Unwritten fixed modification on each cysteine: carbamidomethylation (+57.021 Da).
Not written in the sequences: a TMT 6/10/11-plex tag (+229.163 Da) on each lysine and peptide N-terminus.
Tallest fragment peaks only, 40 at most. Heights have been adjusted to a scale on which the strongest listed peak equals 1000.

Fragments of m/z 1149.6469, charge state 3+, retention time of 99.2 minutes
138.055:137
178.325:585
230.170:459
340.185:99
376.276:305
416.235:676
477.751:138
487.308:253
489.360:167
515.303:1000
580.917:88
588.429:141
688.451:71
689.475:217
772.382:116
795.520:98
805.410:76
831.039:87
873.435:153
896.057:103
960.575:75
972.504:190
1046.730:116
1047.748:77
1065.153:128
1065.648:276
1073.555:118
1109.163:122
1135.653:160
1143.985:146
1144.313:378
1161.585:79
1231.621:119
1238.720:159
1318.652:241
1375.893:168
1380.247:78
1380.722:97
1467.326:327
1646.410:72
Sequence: GEVPCTVTSASPLEEATLSELKTVLK - very high
Chemical formula: C143[13C]12H263N32[15N]3O49S
Mass error: -0.3 ppm
Protein's organism: Homo sapiens
Peak labels: 376.276 y1 | 489.360 y2 | 588.429 y3 | 689.475 y4 | 1046.730 y5 | 1375.893 y8 | 688.451 y8^2+ | 795.520 y10^2+ | 831.039 y11^2+ | 1065.153 y15^2+ | 416.235 b2 | 515.303 b3 | 772.382 b5 | 873.435 b6 | 972.504 b7 | 1073.555 b8 | 1231.621 b10 | 1318.652 b11 | 487.308 a3 | 340.185 internal-PLE | 230.170 whole tag | 1065.648 y15^2+ iso1

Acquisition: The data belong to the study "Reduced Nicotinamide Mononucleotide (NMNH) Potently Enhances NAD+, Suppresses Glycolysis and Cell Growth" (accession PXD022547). The material is from Homo sapiens. The sample: material: cultured cells. Enzyme used for proteolysis: trypsin. Precursors were fragmented using HCD; instrument: Orbitrap Fusion Lumos.